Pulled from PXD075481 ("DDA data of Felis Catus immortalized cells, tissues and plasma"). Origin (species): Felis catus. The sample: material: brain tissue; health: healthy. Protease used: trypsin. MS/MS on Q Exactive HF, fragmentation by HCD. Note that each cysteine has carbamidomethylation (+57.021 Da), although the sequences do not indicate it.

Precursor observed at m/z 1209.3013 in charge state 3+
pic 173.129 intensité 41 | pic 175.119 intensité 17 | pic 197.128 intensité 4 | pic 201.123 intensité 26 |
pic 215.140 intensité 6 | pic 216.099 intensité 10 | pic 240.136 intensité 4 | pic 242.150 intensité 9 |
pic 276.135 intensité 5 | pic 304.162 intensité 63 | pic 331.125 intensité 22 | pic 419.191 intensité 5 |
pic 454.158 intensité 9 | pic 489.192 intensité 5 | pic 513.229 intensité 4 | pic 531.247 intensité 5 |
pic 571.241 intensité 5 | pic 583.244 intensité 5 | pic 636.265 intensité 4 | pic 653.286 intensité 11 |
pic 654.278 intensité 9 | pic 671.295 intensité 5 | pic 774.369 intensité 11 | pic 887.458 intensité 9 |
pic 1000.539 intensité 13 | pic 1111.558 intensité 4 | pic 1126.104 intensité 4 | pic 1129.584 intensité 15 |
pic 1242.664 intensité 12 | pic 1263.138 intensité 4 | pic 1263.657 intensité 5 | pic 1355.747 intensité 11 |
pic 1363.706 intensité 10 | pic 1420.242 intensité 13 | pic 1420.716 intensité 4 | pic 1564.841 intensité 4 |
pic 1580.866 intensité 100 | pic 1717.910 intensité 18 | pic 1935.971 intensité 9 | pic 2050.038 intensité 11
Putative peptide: SITNDSAVLSLFQSINSMHPQLLELLNQLDER, probability 0.99
Mods: none | Chemical formula: C157H257N43O53S | Monoisotopic mass: 3624.8458 Da | Intensity explained: 83% | Bonds covered: 16 of 31 | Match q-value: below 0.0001 | Species: Felis catus
Explained peaks: 173.13: a2, 175.12: y1, 197.13: int(IT-H2O), 201.12: b2, 215.14: int(IT), 216.10: int(TN), 242.15: int(QL), 276.14: int(FQ), 304.16: y2, 331.13: int(TND), 419.19: y3, 513.23: b5-H2O, 531.25: b5, 671.30: b7-H2O, 774.37: y6, 887.46: y7, 1000.54: y8, 1111.56: y9-H2O, 1129.58: y9, 1242.66: y10, 1263.14: y21++, 1355.75: y11, 1580.87: y13, 1717.91: y14, 1935.97: y16, 2050.04: y17